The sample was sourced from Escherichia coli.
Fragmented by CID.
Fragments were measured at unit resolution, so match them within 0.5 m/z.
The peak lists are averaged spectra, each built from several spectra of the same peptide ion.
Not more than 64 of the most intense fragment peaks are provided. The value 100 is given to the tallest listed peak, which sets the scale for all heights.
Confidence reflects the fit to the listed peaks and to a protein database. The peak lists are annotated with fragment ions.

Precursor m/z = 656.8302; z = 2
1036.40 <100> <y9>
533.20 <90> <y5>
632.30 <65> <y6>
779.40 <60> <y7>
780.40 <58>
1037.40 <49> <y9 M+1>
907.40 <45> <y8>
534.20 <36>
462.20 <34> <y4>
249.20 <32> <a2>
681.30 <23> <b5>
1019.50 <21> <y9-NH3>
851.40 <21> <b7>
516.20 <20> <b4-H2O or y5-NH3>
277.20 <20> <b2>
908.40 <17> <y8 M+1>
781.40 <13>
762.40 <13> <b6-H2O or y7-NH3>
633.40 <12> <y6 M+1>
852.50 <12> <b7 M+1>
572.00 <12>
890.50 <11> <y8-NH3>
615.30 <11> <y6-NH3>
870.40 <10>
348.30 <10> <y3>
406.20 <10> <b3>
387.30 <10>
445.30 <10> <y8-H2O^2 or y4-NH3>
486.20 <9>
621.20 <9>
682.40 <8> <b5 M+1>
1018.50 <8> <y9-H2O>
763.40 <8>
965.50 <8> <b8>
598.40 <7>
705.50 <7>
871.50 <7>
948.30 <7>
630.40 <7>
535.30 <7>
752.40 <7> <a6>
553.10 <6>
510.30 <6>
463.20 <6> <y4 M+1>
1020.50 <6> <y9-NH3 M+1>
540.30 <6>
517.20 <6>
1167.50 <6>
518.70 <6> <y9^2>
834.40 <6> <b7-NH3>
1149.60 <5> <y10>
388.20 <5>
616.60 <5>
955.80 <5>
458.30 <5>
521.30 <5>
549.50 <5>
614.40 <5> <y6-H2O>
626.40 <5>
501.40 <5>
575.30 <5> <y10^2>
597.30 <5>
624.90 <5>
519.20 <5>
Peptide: YIEQFVANSNK (very strong, 99%)
Mods: none; Elemental formula: C59H89N15O19; Monoisotopic mass: 1311.6459 Da; Protein match: UPF0761 membrane protein YihY (yihY, P0A8K8); Protein positions: 90-100; Species: Escherichia coli; Stretches of unproven order: S9-K11